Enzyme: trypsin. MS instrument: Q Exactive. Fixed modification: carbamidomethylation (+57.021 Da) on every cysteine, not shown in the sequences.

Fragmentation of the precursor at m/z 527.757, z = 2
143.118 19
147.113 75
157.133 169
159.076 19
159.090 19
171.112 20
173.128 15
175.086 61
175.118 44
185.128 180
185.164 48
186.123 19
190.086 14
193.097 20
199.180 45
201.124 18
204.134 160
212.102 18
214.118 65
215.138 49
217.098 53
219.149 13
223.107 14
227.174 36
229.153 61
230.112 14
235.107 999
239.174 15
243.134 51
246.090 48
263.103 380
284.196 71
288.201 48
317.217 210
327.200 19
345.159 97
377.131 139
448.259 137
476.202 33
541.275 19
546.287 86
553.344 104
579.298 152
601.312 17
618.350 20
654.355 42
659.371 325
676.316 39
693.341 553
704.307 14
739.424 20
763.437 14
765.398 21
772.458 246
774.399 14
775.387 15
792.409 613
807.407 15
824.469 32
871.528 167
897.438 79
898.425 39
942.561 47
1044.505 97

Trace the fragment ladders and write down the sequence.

The precursor is at m/z 527.757, its charge is 2+, and its neutral mass is 1053.499 Da.

The y series goes from the C-terminus, and its starting value is water plus a proton (19.018):
y1 147.113: +128.095 = K
y2 204.134: +57.021 = G
y3 317.217: +113.083 = L/I
y4 448.259: +131.042 = M
y5 579.298: +131.039 = M
y6 693.341: +114.043 = N
y7 792.409: +99.068 = V
End of the y ladder to MH+: 262.10 = a gap (could be D + F, or M + M, in either order)

Reading, N- to C-terminus: {262.10}VNMMLGK (unresolved stretches are given as masses). Mass does not tell L from I, so L stands for either.

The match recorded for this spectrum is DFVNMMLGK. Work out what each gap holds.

262.10 = DF (calculated 262.095)
Total: 1053.499 Da calculated, 1053.499 Da from the precursor.

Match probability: 0.99
Assigned peaks: 235.107 is a2, 792.409 is y7, 693.341 is y6, 263.103 is b2, 317.217 is y3, 204.134 is y2, 579.298 is y5, 377.131 is internal-NMM, 448.259 is y4, 345.159 is internal-VNM, 147.113 is y1, 214.118 is internal-VN, 246.090 is internal-NM, 676.316 is y6-NH3, 476.202 is internal-VNMM, 171.112 is internal-LG, 143.118 is internal-LG-CO, 186.123 is y2-H2O, 775.387 is y7-NH3